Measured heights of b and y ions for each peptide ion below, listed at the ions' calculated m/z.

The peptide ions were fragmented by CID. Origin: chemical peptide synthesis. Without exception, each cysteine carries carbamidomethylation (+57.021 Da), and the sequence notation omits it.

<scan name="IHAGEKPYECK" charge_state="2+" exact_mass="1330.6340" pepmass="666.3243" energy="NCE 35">
<mz>1185.536 1081.498 1025.505 1010.461 953.440 896.462 824.397 696.302 636.346 609.782 599.249 593.271 541.253 508.251 436.186 379.209 322.187 307.143 251.150</mz>
<I>5.0 100.0 37.0 39.0 8.0 5.0 17.0 32.0 15.0 78.0 2.0 14.0 18.0 16.0 2.0 2.0 18.0 19.0 37.0</I>
<ion>"b10" "y9" "b9" "y8" "y7" "b8" "y6" "y5" "b6" "y10++" "y4" "b10++" "y9++" "b5" "y3" "b4" "b3" "y2" "b2"</ion>
</scan>

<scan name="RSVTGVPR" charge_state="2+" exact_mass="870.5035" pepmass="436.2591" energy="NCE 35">
<mz>715.410 697.399 628.378 600.346 529.309 501.278 444.257 428.262 371.240 358.208 349.203 343.209 272.172 244.140 175.119</mz>
<I>10.0 5.0 3.0 13.0 7.0 4.0 2.0 100.0 3.0 18.0 2.0 15.0 4.0 3.0 9.0</I>
<ion>"y7" "b7" "y6" "b6" "y5" "b5" "b4" "y4" "y3" "y7++" "b7++" "b3" "y2" "b2" "y1"</ion>
</scan>

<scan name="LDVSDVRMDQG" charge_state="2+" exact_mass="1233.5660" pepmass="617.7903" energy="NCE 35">
<mz>1121.489 1031.483 1006.462 916.456 907.394 820.362 785.415 705.335 629.314 606.266 580.274 561.248 530.246 516.245 503.735 458.731 454.201 450.165 415.219 410.685 328.187 319.125 229.118 204.098</mz>
<I>7.0 34.0 37.0 17.0 87.0 44.0 25.0 41.0 12.0 26.0 100.0 9.0 34.0 16.0 42.0 3.0 2.0 10.0 11.0 1.0 16.0 5.0 14.0 6.0</I>
<ion>"y10" "b9" "y9" "b8" "y8" "y7" "b7" "y6" "b6" "y5" "b10++" "y10++" "b5" "b9++" "y9++" "b8++" "y8++" "y4" "b4" "y7++" "b3" "y3" "b2" "y2"</ion>
</scan>

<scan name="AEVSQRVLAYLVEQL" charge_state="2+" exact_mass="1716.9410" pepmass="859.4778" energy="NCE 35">
<mz>1458.795 1331.768 1329.753 1230.684 1203.710 1117.600 1047.609 954.537 948.540 883.500 835.456 823.959 793.930 770.416 764.419 759.438 729.901 709.904 671.347 666.388 665.380 615.846 602.358 601.356 559.304 488.271 477.772 389.203 260.160</mz>
<I>20.0 2.0 54.0 55.0 3.0 100.0 2.0 57.0 8.0 49.0 32.0 2.0 43.0 12.0 36.0 3.0 16.0 6.0 5.0 2.0 19.0 15.0 6.0 49.0 5.0 15.0 1.0 12.0 4.0</I>
<ion>"b13" "y11" "b12" "b11" "y10" "b10" "y9" "b9" "y8" "b8" "y7" "y14++" "b14++" "b7" "y6" "y13++" "b13++" "y12++" "b6" "y11++" "b12++" "b11++" "y10++" "y5" "b10++" "y4" "b9++" "y3" "y2"</ion>
</scan>

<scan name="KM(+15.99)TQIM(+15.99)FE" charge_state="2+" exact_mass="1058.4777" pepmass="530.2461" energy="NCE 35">
<mz>912.432 784.355 765.363 683.307 618.328 555.248 505.244 456.720 442.164 383.185 377.185 295.129 276.138</mz>
<I>26.0 7.0 100.0 4.0 42.0 16.0 14.0 43.0 41.0 10.0 4.0 93.0 6.0</I>
<ion>"b7" "y6" "b6" "y5" "b5" "y4" "b4" "b7++" "y3" "b6++" "b3" "y2" "b2"</ion>
</scan>

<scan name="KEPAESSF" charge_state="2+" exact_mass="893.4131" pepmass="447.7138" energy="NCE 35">
<mz>766.325 729.341 642.309 637.283 555.277 540.230 469.193 426.235 365.174 355.198 340.150 258.145 253.118 213.621 166.086</mz>
<I>2.0 100.0 33.0 73.0 93.0 6.0 10.0 30.0 8.0 7.0 58.0 15.0 28.0 1.0 56.0</I>
<ion>"y7" "b7" "b6" "y6" "b5" "y5" "y4" "b4" "b7++" "b3" "y3" "b2" "y2" "b4++" "y1"</ion>
</scan>

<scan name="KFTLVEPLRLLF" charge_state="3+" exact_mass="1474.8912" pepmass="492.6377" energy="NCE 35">
<mz>887.535 758.492 718.413 661.440 655.913 600.871 599.371 589.371 548.355 542.829 464.779 444.271 408.237 392.254 379.750 377.218 359.710 295.189 279.170 276.171 166.086</mz>
<I>2.0 34.0 33.0 3.0 100.0 1.0 13.0 19.0 2.0 2.0 4.0 8.0 3.0 1.0 90.0 1.0 29.0 7.0 2.0 1.0 10.0</I>
<ion>"y7" "y6" "b6" "y5" "b11++" "y10++" "b10++" "b5" "y4" "b9++" "b8++" "y7++" "b7++" "y3" "y6++" "b3" "b6++" "b5++" "y2" "b2" "y1"</ion>
</scan>